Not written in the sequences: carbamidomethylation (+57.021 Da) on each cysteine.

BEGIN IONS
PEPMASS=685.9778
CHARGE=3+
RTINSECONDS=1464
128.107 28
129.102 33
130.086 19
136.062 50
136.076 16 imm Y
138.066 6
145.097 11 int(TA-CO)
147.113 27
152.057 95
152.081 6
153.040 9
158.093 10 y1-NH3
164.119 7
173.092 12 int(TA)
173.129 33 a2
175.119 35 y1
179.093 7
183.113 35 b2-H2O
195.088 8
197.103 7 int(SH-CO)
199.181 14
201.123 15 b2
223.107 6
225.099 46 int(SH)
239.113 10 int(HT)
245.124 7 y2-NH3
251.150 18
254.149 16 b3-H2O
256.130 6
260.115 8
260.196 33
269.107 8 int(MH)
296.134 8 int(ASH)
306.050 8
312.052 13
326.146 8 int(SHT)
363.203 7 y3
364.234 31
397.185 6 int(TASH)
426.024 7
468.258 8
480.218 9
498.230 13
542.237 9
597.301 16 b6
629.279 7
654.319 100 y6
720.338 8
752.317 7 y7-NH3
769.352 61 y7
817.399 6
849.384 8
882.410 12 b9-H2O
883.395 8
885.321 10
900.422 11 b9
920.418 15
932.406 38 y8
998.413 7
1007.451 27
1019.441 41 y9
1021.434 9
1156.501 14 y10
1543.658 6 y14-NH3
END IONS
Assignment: VTASHTTAMHSYN(deam)GAYTSR, 99%
Modifications: deamidation on N13; Theoretical neutral mass: 2054.9116 Da; Precursor mass error: -0.0 ppm; Backbone bonds with an ion: 9 of 18; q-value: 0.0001

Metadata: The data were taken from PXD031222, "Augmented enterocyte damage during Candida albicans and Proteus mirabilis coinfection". Organisms in this study: Candida albicans and Proteus mirabilis HI4320. Conditions of this sample: strain: HI4320; medium: KBM cell culture medium; treatment: none (unconditioned medium); time: 5 h. Protease used: trypsin. Instrument for these spectra: Q Exactive HF.